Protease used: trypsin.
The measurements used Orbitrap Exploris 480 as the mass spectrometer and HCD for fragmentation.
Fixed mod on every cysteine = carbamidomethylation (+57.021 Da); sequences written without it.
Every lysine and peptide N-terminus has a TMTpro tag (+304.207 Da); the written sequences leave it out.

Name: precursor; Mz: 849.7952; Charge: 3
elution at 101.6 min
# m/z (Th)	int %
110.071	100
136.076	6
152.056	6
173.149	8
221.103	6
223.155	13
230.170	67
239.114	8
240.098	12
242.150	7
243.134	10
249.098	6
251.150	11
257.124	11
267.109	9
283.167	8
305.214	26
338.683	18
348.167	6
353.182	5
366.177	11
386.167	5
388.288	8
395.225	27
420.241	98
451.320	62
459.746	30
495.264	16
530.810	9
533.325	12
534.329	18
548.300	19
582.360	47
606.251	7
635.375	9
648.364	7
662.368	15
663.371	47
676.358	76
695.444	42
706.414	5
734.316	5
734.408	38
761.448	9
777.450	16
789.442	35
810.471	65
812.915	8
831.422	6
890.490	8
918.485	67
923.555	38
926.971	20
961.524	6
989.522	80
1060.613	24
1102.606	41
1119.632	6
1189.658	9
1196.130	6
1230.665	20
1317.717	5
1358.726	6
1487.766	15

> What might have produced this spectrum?
DQQLEALQQEHLDLMK (confidence 0.99)

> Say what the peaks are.
451.320	y1
582.360	y2
695.444	y3
810.471	y4
923.555	y5
1060.613	y6
530.810	y6(2+)
1189.658	y7
1317.717	y8
420.241	b1
548.300	b2
676.358	b3
789.442	b4
918.485	b5
989.522	b6
1102.606	b7
1230.665	b8
1358.726	b9
1487.766	b10
812.915	b11(2+)
926.971	b13(2+)
283.167	y2-NH3(2+)
648.364	a3
761.448	a4
890.490	a5
961.524	a6
223.155	internal HL-CO
239.114	internal EH-CO
242.150	internal QL
243.134	internal LE
249.098	internal EH-H2O
251.150	internal HL
257.124	internal QQ
267.109	internal EH
366.177	internal HLD
386.167	internal QQE
110.071	imm H
305.214	cleaved tag

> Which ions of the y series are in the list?
y1, y2, y3, y4, y5, y6, y7 and y8.

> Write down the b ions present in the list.
b1, b2, b3, b4, b5, b6, b7, b8, b9, b10, b11 and b13.